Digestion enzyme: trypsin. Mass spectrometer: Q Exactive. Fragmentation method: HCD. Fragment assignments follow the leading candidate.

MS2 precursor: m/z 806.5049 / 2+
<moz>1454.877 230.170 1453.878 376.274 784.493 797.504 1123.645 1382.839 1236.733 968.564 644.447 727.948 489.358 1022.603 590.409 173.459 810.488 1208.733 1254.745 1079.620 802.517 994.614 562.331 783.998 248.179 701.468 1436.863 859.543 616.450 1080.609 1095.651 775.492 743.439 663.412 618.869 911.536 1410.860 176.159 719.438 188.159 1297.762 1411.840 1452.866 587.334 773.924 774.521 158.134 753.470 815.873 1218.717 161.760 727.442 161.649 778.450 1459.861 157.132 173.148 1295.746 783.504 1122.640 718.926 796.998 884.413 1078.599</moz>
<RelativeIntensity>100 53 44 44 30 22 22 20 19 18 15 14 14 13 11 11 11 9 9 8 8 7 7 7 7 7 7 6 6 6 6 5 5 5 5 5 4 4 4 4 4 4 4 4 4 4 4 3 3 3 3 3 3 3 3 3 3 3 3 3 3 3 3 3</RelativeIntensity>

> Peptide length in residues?
Peptide length = 9 residues.

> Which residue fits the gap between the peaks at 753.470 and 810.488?
Between the peaks lies a gap of 57.018, matching glycine (G), for which the residue mass is 57.021.

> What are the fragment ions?
y1 +K(tmt) (376.27), y2 +I (489.36), y3 +T (590.41), y4 +Y (753.47), y5 +G (810.49), y6 +T (911.54), y7 +G (968.56), y8^2 +K(tmt) (663.41), b2 +(tmt)-GK(tmt) (644.45), b3 +G (701.47), b4 +T (802.52), b5 +G (859.54), b6 +Y (1022.60), b7 +T (1123.65), b7^2 (562.33), b8 +I (1236.73), b8^2 (618.87), b8-H2O (1218.72), a2 (616.45), a4 (774.52), a7 (1095.65), a8 (1208.73), parent-H2O^2 (797.50), intact tag (230.17)

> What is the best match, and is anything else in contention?
(tmt)-GK(tmt)GTGYTIK(tmt) [secure, 99%]

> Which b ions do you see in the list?
b2, b3, b4, b5, b6, b7 and b8.

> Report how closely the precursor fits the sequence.
Theoretical m/z = 806.5055, thus error = -0.7 ppm.